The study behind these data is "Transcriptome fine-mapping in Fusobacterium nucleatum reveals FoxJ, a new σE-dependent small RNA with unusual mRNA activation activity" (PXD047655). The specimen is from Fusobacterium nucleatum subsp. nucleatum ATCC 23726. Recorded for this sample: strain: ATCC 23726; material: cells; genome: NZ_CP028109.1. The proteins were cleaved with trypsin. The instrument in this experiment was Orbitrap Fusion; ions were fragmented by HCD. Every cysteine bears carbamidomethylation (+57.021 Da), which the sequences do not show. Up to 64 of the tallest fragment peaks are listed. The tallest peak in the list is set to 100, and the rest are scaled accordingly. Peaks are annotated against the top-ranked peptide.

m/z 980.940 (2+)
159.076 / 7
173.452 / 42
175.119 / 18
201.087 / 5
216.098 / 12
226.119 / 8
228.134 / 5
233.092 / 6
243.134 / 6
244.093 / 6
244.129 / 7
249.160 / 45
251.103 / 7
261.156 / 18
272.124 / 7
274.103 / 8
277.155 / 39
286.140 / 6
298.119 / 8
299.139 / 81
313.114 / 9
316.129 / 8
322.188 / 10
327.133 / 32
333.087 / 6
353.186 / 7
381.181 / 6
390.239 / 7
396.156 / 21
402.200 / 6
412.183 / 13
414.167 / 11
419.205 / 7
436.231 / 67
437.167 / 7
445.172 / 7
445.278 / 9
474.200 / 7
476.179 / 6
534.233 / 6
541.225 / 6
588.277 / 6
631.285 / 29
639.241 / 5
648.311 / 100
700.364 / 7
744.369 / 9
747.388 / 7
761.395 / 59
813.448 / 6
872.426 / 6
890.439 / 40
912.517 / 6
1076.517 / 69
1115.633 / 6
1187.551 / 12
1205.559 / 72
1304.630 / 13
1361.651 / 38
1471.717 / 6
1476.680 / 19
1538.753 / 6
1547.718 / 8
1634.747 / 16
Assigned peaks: internal SA (159.076); y1 (175.119); internal YS-H2O (233.092); internal EL (243.134); internal ADG (244.093); internal YS (251.103); internal DGV (272.124); internal SAD (274.103); internal GVE (286.140); internal EW-H2O (298.119); a2 (299.139); internal EW (316.129); y2 (322.188); b2 (327.133); b3-H2O (396.156); b3 (414.167); y3-NH3 (419.205); y3 (436.231); internal YSAD (437.167); internal EWE (445.172); internal PDNF (474.200); y4-NH3 (534.233); y5-NH3 (631.285); b6-H2O (639.241); y5 (648.311); y6-NH3 (744.369); y6 (761.395); y7-H2O (872.426); y7 (890.439); y8 (1076.517); y9-H2O (1187.551); y9 (1205.559); y10 (1304.630); y11 (1361.651); y12 (1476.680); y13 (1547.718); y14 (1634.747)
Call: YYSADGVEWELPDNFR (confident)
Modifications: none
Elemental formula: C90H121N21O29
Share of listed intensity explained: 73%
Bonds covered: 13 of 15
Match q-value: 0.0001
Precursor neutral mass: 1959.865 Da
Order not shown by the fragments: P12-D13